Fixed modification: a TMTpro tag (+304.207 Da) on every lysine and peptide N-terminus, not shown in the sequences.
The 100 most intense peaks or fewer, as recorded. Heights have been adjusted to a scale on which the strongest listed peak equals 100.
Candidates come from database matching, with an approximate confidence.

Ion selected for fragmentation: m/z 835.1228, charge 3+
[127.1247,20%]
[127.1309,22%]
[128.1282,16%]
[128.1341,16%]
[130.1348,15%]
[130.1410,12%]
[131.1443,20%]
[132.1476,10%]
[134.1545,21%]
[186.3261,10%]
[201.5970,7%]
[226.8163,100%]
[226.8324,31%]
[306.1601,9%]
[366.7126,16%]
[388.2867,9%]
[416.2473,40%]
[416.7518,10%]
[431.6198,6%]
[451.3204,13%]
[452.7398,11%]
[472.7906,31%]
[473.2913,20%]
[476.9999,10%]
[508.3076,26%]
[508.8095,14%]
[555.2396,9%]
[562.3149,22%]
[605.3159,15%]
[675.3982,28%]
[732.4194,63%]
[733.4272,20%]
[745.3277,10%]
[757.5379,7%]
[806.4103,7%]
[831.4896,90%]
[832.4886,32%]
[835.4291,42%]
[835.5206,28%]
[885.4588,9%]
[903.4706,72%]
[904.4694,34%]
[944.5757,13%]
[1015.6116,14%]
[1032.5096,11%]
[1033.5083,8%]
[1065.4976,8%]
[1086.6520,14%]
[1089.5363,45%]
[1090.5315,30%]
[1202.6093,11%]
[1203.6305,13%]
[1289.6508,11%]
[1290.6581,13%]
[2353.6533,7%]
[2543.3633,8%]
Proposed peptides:
1) GEAIGVIAAQSIGEPGTQLTMR - confident, 99%
PTMs: only the fixed ones
Monoisotopic mass: 2502.3437 Da
Precursor mass error: +1.2 ppm
Explained intensity: 59%
Observed mass: 2502.347 Da
Residues whose order the peaks leave open: G1-A3, G16-T20, M21-R22
Explained peaks: b6 at 831.49 | y8 at 903.47 | b5 at 732.42 | y10 at 1089.54 | y8 M+1 at 904.47 | b6 M+1 at 832.49 | y10 M+1 at 1090.53 | b4 at 675.40 | reporter ion at 127.13 | b3 at 562.31 | reporter ion at 134.15 | reporter ion at 127.12 | reporter ion at 131.14 | b5 M+1 at 733.43 | reporter ion at 128.13 | reporter ion at 128.13 | reporter ion at 130.13 | b8 at 1015.61 | b9 at 1086.65 | y12 M+1 at 1290.66 | b7 at 944.58 | reporter ion at 130.14 | y11 at 1202.61 | y9 at 1032.51 | y12 at 1289.65 | reporter ion at 132.15 | y2 at 306.16 | y8-18 at 885.46 | y9 M+1 at 1033.51 | y7 at 806.41

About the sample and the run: The protease used was trypsin. Spectrometer: Orbitrap Fusion Lumos.